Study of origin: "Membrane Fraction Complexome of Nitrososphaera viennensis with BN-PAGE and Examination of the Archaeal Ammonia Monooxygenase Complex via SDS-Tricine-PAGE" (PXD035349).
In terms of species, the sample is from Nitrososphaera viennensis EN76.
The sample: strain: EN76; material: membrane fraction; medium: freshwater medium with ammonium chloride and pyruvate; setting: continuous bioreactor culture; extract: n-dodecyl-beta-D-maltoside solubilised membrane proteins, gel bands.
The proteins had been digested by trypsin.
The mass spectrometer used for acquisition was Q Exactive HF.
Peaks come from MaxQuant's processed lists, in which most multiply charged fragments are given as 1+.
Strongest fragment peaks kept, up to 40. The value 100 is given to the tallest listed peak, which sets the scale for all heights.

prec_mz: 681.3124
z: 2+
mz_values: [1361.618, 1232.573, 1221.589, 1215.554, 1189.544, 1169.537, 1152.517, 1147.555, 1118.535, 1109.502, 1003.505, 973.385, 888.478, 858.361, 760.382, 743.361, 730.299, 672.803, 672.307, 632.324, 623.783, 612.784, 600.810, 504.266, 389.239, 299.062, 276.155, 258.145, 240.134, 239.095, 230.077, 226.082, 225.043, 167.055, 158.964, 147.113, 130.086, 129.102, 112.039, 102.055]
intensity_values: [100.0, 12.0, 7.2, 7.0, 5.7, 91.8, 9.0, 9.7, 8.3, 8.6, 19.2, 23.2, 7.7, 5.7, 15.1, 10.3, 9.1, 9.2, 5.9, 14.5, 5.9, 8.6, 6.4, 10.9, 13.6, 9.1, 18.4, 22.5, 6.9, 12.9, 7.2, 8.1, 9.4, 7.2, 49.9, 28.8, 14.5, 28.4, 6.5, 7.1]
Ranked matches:
* [+42.0106]-SNDDKQQDIEK, 99%
Calculated monoisotopic mass: 1360.6107 Da
Matched intensity: 61%
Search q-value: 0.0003
Protein: Uncharacterized protein (NVIE_022250, A0A060HMW6)
Species: Nitrososphaera viennensis
Measured neutral mass: 1360.610 Da
Order not shown by the fragments: none
Marked peaks: 1361.62 is p | 147.11 is y1 | 129.10 is y1-H2O | 973.39 is b8 | 258.15 is y2-H2O | 1003.51 is y8 | 276.16 is y2 | 760.38 is y6 | 632.32 is y5 | 130.09 is y1-NH3 | 389.24 is y3 | 1232.57 is y10 | 504.27 is y4 | 743.36 is y6-NH3 | 672.80 is p-NH3++ | 730.30 is b6 | 1118.54 is y9 | 226.08 is b2-H2O | 888.48 is y7 | 230.08 is int(ND) | 102.06 is a1 | 1215.55 is y10-NH3 | 672.31 is p-H2O++ | 858.36 is b7